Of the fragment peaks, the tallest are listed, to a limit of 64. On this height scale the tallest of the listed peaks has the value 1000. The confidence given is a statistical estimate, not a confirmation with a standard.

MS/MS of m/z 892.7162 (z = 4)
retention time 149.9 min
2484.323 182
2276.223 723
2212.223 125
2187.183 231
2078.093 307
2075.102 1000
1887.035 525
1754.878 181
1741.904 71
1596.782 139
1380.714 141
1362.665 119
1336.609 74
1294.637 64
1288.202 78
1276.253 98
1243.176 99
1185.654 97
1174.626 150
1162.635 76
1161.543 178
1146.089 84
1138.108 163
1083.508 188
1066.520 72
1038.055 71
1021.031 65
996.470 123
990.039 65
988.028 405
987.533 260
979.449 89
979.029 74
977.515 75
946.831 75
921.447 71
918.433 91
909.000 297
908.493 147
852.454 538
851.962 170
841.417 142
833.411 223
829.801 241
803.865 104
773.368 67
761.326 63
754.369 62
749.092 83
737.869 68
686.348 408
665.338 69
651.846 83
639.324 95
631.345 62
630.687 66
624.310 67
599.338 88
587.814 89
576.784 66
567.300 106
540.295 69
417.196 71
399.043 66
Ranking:
1) SKENNIFYSPISITSALGM(+15.99)VLLGAKDNTAQQIK: probable
Elemental formula: C157H259N41O51S; Monoisotopic mass: 3566.8654 Da; Share of listed intensity explained: 46%; Cleavages seen: 10 of 32; Protein match: Serpin B3 (SERPINB3, P29508)
Peak annotations: 599.338 -> internal PISITS, 686.348 -> b6, 833.411 -> b7, 841.417 -> b15^2+, 851.962 -> y16^2+, 908.493 -> y17^2+, 909.000 -> y17^2+ iso1, 979.029 -> y19-17^2+, 979.449 -> b8-17, 987.533 -> y19^2+, 988.028 -> y19^2+ iso1, 996.470 -> b8, 1038.055 -> y20^2+, 1083.508 -> b9, 1138.108 -> y22^2+, 1185.654 -> y23-18^2+, 1243.176 -> y24^2+, 1362.665 -> b12-18, 1887.035 -> y18, 2075.102 -> y20

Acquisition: organism=Homo sapiens. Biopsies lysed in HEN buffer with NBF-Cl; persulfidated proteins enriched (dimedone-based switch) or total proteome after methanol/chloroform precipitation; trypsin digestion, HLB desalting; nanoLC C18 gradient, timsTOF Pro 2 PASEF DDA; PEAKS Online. Recorded for this sample: material: esophageal biopsy. Peptides were generated by digestion with trypsin. The instrument was timsTOF Pro 2.